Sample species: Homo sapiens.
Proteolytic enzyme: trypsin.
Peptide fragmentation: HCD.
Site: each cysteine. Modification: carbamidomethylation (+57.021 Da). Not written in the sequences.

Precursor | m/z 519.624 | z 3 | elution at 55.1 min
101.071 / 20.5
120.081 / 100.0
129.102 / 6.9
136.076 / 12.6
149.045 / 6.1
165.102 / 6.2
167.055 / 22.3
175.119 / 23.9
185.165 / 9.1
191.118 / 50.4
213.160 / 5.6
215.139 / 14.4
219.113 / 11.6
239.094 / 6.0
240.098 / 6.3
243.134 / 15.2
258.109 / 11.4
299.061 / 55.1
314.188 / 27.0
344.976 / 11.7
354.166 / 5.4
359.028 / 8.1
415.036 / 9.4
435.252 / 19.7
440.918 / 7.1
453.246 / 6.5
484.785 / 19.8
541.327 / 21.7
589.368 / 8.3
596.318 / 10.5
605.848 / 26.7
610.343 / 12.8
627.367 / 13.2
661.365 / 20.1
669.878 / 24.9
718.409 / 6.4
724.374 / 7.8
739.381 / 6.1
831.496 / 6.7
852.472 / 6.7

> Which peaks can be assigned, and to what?
101.07 = imm(Q), 120.08 = imm(F), 175.12 = y1, 185.17 = int LV-CO, 191.12 = a2, 213.16 = int LV, 215.14 = int EL-CO, 219.11 = b2, 240.10 = int QE-H2O, 243.13 = int EL, 258.11 = int QE, 314.19 = y5 2+, 435.25 = y7 2+, 484.79 = y8 2+, 541.33 = y9 2+, 605.85 = y10 2+, 610.34 = y5-NH3, 627.37 = y5, 661.37 = y11-NH3 2+, 669.88 = y11 2+, 739.38 = y6-NH3, 852.47 = y7-NH3

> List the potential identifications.
AFQELVLEPAQRR
Posterior probability: 0.99

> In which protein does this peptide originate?
Neurobeachin-like protein 2 (NBEAL2, Q6ZNJ1), residues 1765 to 1777.